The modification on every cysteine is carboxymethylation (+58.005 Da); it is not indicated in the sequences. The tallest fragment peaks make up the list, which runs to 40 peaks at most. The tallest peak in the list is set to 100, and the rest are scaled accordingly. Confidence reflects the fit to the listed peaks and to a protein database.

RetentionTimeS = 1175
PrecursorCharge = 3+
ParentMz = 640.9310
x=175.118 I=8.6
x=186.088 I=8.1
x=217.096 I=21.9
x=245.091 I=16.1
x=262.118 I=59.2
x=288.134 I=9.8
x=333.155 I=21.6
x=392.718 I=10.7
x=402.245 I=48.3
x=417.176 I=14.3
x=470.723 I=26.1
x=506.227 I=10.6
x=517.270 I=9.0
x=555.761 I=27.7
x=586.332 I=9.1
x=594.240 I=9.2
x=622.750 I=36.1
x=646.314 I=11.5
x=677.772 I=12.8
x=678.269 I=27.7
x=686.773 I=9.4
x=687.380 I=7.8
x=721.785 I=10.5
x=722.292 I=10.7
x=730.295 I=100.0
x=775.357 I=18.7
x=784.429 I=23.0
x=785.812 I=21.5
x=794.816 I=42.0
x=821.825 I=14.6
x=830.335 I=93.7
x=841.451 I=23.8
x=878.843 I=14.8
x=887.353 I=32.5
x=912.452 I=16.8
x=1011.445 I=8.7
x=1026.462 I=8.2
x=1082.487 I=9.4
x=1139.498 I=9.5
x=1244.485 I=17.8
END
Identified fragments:
730.295 → y13 2+
830.335 → y15 2+
262.118 → b2
402.245 → y4
794.816 → y14 2+
622.750 → y11 2+
887.353 → y16 2+
678.269 → y12-NH3 2+
333.155 → b3
785.812 → y14-H2O 2+
775.357 → y7
1244.485 → y11
245.091 → b2-NH3
878.843 → y16-NH3 2+
821.825 → y15-NH3 2+
677.772 → y12-H2O 2+
646.314 → y6
722.292 → y13-NH3 2+ M+1
721.785 → y13-NH3 2+
686.773 → y12 2+
594.240 → y10 2+
517.270 → y5
175.118 → y1
1026.462 → y9
186.088 → internal NA
Putative peptide: FNAESQGCNHEEDAGVR
Posterior probability: 99%
Also possible: none found
PTMs: only the fixed ones; Elemental formula: C76H113N25O32S; Theoretical neutral mass: 1919.7704 Da; Precursor mass error: +0.4 ppm; Intensity explained: 74%; Source protein: Lysyl oxidase homolog 2 (LOXL2, Q9Y4K0); Location: 407-423; Organism: Homo sapiens; Measured neutral mass: 1919.771 Da; Order not fixed by the main ion series: N9-H10, A14-V16

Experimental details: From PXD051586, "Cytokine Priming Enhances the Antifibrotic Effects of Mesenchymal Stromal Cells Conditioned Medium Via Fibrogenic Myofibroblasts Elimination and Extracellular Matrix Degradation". The sample derives from Homo sapiens. Experimental condition: strain: adipose-derived mesenchymal stromal cells; material: conditioned medium; treatment: none (resting); extract: proteins retained on 3 kDa filter. The enzyme used for digestion was trypsin. The instrument in this experiment was Orbitrap Fusion.